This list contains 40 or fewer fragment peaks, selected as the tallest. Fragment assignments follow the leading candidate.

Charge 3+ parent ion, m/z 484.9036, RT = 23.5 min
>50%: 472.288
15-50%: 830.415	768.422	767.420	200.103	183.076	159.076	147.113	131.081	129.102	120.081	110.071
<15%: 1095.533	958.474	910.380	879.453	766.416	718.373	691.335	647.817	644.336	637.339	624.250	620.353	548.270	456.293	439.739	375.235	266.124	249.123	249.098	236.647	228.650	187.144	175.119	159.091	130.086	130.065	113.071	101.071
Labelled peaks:
m/z 472.288: y4
m/z 131.081: a2
m/z 200.103: internal AQ
m/z 159.076: b2
m/z 830.415: y7
m/z 110.071: imm. H
m/z 175.119: y1
m/z 548.270: y9++
m/z 236.647: y4++
m/z 644.336: y6
m/z 691.335: y12++
m/z 958.474: y8
m/z 266.124: internal QH
m/z 101.071: imm. Q
m/z 647.817: y11++
m/z 159.091: imm. W
m/z 375.235: y3
m/z 1095.533: y9
Peptide matches:
1) ASAQHQWGDPSLR (0.99)
Modifications: none
Formula: C62H93N21O20
Monoisotopic mass: 1451.6906 Da
Mass error: -1.1 ppm
Cleavages seen: 9 of 12
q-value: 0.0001
Measured neutral mass: 1451.689 Da
Residues whose order the peaks leave open: A3-Q4, G8-D9, S11-L12

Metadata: Digestion enzyme: trypsin. The fragmentation method was HCD, and the measurements were made on Orbitrap Exploris 480.